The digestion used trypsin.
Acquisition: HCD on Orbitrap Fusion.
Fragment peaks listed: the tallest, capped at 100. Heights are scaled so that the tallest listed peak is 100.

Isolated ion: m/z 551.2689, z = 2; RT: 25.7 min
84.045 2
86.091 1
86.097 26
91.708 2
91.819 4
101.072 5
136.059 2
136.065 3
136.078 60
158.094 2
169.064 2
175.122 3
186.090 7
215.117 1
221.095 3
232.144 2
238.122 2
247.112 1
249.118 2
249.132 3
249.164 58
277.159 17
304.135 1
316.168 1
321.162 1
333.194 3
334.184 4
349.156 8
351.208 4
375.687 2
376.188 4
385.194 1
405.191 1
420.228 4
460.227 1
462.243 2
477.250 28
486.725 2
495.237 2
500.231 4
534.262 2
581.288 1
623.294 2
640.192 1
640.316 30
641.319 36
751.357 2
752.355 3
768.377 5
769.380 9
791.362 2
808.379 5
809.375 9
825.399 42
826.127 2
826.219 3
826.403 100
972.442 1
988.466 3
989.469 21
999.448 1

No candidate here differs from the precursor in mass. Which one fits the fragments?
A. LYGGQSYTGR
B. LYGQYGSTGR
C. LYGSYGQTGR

Best fit: B
Per candidate, the matched b and y ions number 7 for A, 11 for B and 7 for C.

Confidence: near certain
Assigned peaks: 84.045 = immonium Q-NH3; 86.097 = immonium L/I; 101.072 = immonium Q; 136.078 = immonium Y; 158.094 = y1-NH3; 175.122 = y1; 186.090 = int GQ; 215.117 = y2-NH3; 221.095 = int YG; 232.144 = y2; 249.164 = a2; 277.159 = b2; 316.168 = b3-H2O; 333.194 = y3; 334.184 = b3; 349.156 = int YGQ; 375.687 = y7-H2O^2; 420.228 = y4; 460.227 = y5-NH3; 462.243 = b4; 477.250 = y5; 623.294 = y6-NH3; 640.316 = y6; 751.357 = b7-H2O; 768.377 = y7; 808.379 = y8-NH3; 825.399 = y8; 988.466 = y9